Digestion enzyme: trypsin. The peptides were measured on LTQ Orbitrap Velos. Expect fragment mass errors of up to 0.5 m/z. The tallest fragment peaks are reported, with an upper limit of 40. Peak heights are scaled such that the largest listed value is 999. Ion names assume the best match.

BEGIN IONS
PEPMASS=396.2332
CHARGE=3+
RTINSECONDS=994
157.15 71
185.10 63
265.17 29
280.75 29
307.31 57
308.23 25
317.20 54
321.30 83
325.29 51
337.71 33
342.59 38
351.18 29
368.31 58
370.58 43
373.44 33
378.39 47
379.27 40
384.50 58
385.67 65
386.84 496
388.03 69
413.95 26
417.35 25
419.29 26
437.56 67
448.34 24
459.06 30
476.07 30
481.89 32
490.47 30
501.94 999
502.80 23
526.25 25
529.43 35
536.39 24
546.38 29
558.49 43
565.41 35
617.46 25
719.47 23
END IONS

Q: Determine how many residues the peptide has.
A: 10 residues in total.

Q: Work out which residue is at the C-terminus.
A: Residue: arginine (R).

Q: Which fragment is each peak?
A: 185.10 = b2+; 321.30 = b6++; 501.94 = y8++; 558.49 = y9++

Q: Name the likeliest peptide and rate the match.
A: ALEEAKEKLR - very likely, 95%

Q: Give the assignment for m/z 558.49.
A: At m/z 558.49: y9++, corresponding to the last 9 residues (LEEAKEKLR), charge 2+.